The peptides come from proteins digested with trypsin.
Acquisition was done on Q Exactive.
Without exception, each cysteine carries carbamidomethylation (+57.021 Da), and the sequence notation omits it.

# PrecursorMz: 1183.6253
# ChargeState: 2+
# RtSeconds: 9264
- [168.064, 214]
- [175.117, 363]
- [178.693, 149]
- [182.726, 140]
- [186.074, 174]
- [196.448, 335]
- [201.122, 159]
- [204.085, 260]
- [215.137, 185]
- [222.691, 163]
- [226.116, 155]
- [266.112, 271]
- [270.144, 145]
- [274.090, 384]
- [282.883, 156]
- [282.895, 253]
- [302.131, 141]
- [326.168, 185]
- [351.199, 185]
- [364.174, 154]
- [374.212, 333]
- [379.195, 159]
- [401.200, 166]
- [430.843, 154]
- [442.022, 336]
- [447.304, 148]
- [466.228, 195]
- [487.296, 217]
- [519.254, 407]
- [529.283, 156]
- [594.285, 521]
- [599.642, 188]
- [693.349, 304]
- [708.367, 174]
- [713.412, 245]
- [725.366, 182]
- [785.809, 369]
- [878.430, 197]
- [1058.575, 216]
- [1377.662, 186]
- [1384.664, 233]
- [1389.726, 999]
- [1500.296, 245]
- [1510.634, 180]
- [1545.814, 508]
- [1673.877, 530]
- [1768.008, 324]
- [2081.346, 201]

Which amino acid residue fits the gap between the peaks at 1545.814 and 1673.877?
A gap of 128.063 fits glutamine (Q), residue mass 128.059.

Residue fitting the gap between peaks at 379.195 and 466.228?
A difference of 87.033 is observed; it matches serine (S), residue mass 87.032.

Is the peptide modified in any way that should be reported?
Yes. What should be reported: cyclisation to pyroglutamate on the N-terminus.

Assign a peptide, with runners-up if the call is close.
#1 [Gln->pyro-Glu]-QGPLSAGVQGVSLMDTIELLQAR 99%

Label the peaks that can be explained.
175.117: y1 +R
374.212: y3 +QA
487.296: y4 +L
1058.575: y9
1389.726: y12 +SLM
1545.814: y14 +GV
1673.877: y15 +Q
266.112: b3 +[Gln->pyro-Glu]-QGP
379.195: b4 +L
466.228: b5 +S
594.285: b7 +AG
693.349: b8 +V
878.430: b10 +QG
519.254: b6-H2O
351.199: a4
201.122: LS internal
215.137: TI internal

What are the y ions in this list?
y1, y3, y4, y9, y12, y14 and y15.

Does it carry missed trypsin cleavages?
Zero missed sites.